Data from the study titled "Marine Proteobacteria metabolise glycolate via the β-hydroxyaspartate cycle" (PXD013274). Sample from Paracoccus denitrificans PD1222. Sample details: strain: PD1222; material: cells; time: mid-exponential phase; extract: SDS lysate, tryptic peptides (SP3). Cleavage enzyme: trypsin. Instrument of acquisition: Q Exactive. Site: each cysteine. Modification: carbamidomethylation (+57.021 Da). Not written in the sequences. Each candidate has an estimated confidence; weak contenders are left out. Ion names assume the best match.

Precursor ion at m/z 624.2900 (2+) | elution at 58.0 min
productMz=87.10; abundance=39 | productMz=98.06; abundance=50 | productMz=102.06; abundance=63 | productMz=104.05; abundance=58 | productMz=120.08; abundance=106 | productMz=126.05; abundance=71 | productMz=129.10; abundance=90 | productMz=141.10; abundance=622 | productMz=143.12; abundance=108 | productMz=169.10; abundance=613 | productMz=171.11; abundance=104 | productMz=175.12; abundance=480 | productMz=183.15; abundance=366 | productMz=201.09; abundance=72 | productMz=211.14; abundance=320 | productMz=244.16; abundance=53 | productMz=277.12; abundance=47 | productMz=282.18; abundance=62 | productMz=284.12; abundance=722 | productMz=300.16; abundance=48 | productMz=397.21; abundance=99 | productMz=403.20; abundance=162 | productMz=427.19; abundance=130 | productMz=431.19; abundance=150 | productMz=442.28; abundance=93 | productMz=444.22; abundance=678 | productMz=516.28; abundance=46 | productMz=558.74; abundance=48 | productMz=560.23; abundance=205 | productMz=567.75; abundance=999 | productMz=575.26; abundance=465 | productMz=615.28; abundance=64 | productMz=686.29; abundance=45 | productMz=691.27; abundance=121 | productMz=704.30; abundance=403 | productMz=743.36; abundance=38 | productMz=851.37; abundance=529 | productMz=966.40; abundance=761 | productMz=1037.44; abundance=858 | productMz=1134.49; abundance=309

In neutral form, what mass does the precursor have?
The neutral mass is 1246.565 Da, from (m/z − 1.00728) × 2.

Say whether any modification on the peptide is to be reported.
Nope.

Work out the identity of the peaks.
y1 +R 175.12; y4 +PGD 444.22; y5 +M 575.26; y6 +E 704.30; y7 +F 851.37; y8 +D 966.40; y9 +A 1037.44; y10 +P 1134.49; y10++ 567.75; b2 +IP 211.14; b3 +A 282.18; b4 +D 397.21; y4-NH3 427.19; y6-H2O 686.29; y10-H2O++ 558.74; a2 183.15; p-H2O++ 615.28; PA-CO internal 141.10; PA internal 169.10; FE internal 277.12; PAD internal 284.12; PADF internal 431.19; PADFE internal 560.23; PADFEM internal 691.27; imm. E 102.06; imm. M 104.05; imm. F 120.08

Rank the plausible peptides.
IPADFEMPGDR (prob. 99%)

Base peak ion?
You are looking at y10++ at m/z 567.75, which corresponds to the last 10 residues (PADFEMPGDR), charge 2+.

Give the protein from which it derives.
SpoVT/AbrB domain protein (Pden_0482, A1AZA0), residues 26 to 36.

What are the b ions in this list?
b2, b3 and b4.